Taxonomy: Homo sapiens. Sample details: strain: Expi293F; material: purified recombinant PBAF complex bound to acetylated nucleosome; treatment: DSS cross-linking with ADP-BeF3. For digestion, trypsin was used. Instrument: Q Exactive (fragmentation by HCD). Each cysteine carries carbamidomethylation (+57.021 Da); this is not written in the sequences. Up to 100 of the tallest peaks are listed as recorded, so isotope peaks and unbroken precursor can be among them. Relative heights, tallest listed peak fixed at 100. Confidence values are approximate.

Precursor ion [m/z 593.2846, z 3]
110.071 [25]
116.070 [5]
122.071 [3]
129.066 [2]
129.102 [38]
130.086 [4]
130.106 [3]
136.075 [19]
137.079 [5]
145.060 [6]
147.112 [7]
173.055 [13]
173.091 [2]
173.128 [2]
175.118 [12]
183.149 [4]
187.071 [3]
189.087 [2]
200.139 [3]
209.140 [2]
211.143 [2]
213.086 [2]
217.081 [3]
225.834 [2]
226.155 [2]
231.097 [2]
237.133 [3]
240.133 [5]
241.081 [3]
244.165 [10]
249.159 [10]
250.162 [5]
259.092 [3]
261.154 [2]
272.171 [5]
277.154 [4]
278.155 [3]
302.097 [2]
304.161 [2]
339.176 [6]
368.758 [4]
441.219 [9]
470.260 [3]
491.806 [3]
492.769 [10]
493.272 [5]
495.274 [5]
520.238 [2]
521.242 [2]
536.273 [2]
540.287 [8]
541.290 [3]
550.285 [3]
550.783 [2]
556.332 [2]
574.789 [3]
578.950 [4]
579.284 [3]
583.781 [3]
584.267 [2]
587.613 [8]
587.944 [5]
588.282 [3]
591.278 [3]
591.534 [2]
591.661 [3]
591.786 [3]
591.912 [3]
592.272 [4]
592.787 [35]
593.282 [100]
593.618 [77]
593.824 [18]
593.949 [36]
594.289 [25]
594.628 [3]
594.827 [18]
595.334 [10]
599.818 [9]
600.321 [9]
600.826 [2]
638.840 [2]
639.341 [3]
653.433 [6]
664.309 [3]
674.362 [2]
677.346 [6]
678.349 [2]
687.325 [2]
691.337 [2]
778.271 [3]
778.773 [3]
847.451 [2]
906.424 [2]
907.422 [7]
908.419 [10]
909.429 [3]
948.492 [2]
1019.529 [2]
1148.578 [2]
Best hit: [Carbamyl]-EEEAKEATGLHVHER (prob. 85%); or something unlisted (prob. 15%)
Formula: C73H116N24O28
Calculated mass: 1776.8391 Da
Bond coverage: 13 of 14
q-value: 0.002
Species: Homo sapiens
Identified fragments: immonium H 110.071, a1 145.060, b1 173.055, y1 175.118, b2 302.097, y2 304.161, y5^2 339.176, y3 441.219, y4 540.287, y4 isotope 541.290, y10^2 574.789, precursor-17^3 587.613, precursor-17^3 isotope 587.944, precursor-17^3 2nd isotope 588.282, precursor^3 593.282, precursor^3 isotope 593.618, precursor^3 2nd isotope 593.949, y11^2 638.840, y11^2 isotope 639.341, y12^2 674.362, y5 677.346, y5 isotope 678.349, y7 847.451, y8 948.492, y9 1019.529, y10 1148.578